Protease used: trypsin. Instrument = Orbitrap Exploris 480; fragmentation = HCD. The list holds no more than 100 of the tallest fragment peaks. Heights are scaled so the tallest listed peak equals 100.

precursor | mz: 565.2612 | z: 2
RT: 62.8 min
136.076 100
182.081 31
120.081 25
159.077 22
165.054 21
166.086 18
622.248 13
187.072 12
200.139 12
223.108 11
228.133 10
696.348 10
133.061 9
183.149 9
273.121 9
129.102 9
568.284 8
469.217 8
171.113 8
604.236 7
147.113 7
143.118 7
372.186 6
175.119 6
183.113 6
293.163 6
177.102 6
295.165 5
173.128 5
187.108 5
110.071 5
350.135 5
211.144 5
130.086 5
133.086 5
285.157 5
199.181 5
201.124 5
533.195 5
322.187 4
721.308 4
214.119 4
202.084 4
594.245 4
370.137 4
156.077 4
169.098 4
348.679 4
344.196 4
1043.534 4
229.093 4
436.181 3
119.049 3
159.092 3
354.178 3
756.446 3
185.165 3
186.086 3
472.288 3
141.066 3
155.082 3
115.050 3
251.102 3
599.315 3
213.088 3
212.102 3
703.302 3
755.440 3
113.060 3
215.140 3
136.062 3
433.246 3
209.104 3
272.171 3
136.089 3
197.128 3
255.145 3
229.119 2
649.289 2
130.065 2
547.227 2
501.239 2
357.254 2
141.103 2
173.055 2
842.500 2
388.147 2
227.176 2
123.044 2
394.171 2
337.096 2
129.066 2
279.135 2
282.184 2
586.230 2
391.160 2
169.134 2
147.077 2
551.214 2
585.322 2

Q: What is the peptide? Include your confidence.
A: DAYSGGAVNLY
Confidence: secure, 99%
Other possibilities: -

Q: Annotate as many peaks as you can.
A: 136.076 = imm(Y), 159.077 = a2, 182.081 = y1, 186.086 = internal GGA, 187.072 = b2, 202.084 = internal SGG, 228.133 = internal GAV, 273.121 = internal SGGA, 285.157 = internal AVN, 295.165 = y2, 350.135 = b3, 533.195 = b6-18, 551.214 = b6, 604.236 = b7-18, 622.248 = b7, 703.302 = b8-18

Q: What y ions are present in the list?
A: y1 and y2.

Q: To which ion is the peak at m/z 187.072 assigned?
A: The peak at m/z 187.072 is the ion b2, which here means the first 2 residues (DA), charge 1+.

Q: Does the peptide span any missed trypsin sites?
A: No missed cleavages.